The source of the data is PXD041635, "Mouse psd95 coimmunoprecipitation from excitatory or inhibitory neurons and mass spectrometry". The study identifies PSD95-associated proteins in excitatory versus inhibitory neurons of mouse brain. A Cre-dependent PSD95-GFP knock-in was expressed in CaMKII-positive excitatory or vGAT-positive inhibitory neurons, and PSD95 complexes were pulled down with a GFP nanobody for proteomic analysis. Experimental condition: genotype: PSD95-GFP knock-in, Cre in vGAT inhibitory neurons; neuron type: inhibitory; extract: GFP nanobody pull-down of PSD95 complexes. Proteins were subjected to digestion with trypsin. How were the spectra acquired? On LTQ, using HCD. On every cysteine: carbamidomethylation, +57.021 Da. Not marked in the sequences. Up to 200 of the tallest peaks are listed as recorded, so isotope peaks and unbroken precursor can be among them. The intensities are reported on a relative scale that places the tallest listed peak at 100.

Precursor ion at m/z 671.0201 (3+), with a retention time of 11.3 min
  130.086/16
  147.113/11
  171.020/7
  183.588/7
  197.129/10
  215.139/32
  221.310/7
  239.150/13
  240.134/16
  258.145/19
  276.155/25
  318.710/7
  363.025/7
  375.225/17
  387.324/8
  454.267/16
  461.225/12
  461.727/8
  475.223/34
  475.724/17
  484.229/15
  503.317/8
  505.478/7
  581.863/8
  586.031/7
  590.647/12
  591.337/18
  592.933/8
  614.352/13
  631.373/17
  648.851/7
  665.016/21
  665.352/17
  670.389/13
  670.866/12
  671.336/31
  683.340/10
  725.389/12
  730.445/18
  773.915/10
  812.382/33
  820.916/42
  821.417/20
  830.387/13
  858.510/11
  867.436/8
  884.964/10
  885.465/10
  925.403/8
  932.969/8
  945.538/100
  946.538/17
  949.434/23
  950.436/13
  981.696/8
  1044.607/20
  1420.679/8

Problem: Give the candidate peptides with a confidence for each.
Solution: ELKTNEDHVSQVQKVEK
Conf.: 99%
Alternative assignments: none

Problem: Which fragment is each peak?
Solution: 945.538 -> y8, 820.916 -> y14 2+, 475.223 -> b8-H2O 2+, 812.382 -> b7-H2O, 215.139 -> a2, 276.155 -> y2, 949.434 -> b8-H2O, 665.016 -> precursor-H2O 3+, 821.417 -> y14 2+ isotope, 1044.607 -> y9, 258.145 -> y2-H2O, 730.445 -> y6, 591.337 -> y10 2+, 665.352 -> precursor-H2O 3+ isotope, 946.538 -> y8 isotope, 375.225 -> y3, 631.373 -> y5, 475.724 -> b8-H2O 2+ isotope, 454.267 -> b4-H2O, 130.086 -> y1-NH3, 484.229 -> b8 2+, 614.352 -> y5-NH3, 830.387 -> b7, 950.436 -> b8-H2O isotope, 147.113 -> y1, 858.510 -> y7, 885.465 -> y15 2+ isotope, 884.964 -> y15 2+, 503.317 -> y4, 932.969 -> b16 2+, 648.851 -> y11 2+

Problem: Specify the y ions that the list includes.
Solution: y1, y2, y3, y4, y5, y6, y7, y8, y9, y10, y11, y14 and y15.

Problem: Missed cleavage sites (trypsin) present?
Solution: No cut occurred after K3 and K14, so the count is 2.

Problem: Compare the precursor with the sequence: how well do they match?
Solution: The calculated value is m/z 671.0200, and the resulting error is +0.1 ppm.

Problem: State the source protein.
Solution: IQ motif and SEC7 domain-containing protein 1 (Iqsec1, Q8R0S2), residues 709 to 725.